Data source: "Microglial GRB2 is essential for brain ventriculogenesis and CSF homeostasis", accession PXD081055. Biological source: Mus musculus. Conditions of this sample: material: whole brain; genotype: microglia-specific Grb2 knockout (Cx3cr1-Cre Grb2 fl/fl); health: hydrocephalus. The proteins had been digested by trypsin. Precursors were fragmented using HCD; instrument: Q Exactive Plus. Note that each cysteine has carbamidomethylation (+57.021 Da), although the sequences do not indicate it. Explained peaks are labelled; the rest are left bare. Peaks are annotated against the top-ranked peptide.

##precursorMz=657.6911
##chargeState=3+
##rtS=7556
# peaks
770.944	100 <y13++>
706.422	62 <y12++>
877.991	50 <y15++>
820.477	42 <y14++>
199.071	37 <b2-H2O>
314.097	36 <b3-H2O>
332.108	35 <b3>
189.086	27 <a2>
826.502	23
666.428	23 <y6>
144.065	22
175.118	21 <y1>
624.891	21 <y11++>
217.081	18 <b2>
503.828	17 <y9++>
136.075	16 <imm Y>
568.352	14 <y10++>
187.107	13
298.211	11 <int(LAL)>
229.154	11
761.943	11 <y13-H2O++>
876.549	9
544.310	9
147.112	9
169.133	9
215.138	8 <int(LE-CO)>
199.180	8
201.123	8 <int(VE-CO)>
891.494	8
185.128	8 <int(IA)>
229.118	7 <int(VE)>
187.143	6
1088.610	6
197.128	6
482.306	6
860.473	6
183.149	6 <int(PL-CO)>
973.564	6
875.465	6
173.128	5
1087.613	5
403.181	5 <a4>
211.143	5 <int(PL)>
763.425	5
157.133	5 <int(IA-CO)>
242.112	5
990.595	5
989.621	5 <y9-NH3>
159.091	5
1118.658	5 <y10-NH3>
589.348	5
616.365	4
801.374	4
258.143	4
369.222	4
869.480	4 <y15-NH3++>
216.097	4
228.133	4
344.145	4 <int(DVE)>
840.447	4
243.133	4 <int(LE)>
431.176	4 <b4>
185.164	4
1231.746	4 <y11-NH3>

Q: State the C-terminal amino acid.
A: R = arginine.

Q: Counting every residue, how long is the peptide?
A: It contains 17 residues.

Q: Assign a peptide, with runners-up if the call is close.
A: DTDVEYLEIARPPLALR
Assignment confidence: 99%
Alternative assignments: nothing close

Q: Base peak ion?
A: m/z 770.944 is y13++: the last 13 residues (EYLEIARPPLALR), charge 2+.

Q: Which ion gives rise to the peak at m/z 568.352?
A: Peak m/z 568.352 -> y10++: the last 10 residues (EIARPPLALR), charge 2+.

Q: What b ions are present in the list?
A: b2, b3 and b4.